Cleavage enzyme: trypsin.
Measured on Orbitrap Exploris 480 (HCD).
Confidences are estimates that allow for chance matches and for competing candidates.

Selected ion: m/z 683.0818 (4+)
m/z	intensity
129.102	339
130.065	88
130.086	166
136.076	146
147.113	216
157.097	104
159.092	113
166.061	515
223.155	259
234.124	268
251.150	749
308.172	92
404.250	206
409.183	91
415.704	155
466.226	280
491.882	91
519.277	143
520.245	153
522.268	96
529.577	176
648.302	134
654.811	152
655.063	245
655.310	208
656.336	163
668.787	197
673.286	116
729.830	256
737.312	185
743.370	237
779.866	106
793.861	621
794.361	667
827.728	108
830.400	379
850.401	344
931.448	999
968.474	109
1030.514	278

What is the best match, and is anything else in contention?
IHGVDWSPHHEYQLVTSSHDGSIK
Estimated confidence: confident, 99%

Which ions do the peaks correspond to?
129.102 = y1-H2O, 130.086 = y1-NH3, 136.076 = Y immonium, 147.113 = y1, 157.097 = GV internal, 159.092 = W immonium, 223.155 = a2, 251.150 = b2, 308.172 = b3, 404.250 = y4, 409.183 = HGVD internal, 415.704 = y8++, 466.226 = y9++, 519.277 = y5, 522.268 = b5, 529.577 = b13+++, 648.302 = b11++, 654.811 = y23++++, 655.063 = y23++++ 13C, 655.310 = y23++++ 13C2, 656.336 = y6, 729.830 = b12++, 743.370 = y7, 793.861 = b13++, 794.361 = b13++ 13C, 830.400 = y8, 850.401 = b14++, 931.448 = y9, 1030.514 = y10